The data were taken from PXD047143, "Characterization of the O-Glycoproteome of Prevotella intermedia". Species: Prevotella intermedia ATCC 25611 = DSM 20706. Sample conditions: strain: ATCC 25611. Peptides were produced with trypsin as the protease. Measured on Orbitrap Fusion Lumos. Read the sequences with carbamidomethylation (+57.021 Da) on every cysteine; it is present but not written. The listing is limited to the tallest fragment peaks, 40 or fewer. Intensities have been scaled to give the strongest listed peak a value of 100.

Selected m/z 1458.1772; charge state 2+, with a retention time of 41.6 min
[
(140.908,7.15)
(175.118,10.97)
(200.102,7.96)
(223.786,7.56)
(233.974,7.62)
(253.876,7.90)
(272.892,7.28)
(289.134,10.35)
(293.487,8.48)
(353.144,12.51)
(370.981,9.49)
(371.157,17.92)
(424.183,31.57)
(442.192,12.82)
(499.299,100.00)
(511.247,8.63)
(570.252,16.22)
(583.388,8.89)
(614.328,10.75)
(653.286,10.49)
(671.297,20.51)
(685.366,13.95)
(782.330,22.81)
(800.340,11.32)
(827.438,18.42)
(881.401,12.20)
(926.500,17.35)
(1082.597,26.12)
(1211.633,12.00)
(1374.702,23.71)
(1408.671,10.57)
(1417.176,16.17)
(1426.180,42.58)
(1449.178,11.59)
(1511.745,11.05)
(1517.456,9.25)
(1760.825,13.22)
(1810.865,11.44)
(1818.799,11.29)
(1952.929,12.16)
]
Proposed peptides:
#1 [Delta:H(2)C(2)]-AGDTAQTEVAADTM[Oxidation]HYEGVVAAADGPGIR (0.85)
Calculated monoisotopic mass: 2914.3403 Da; Intensity explained: 76%; Order not shown by the fragments: A1-T4, V9-M14, G18-V19, G25-I28
Ions assigned:
  175.12 y1
  200.10 AQ internal
  353.14 b4-H2O
  371.16 b4
  424.18 b5-H2O
  442.19 b5
  499.30 y5
  570.25 b6
  614.33 y6
  653.29 b7-H2O
  671.30 b7
  685.37 y7
  782.33 b8-H2O
  800.34 b8
  827.44 y9
  881.40 b9-H2O
  926.50 y10
  1082.60 y12
  1211.63 y13
  1374.70 y14
  1426.18 p-CH4SO++
  1449.18 p-H2O++
  1511.75 y15
  1810.87 y18-CH4SO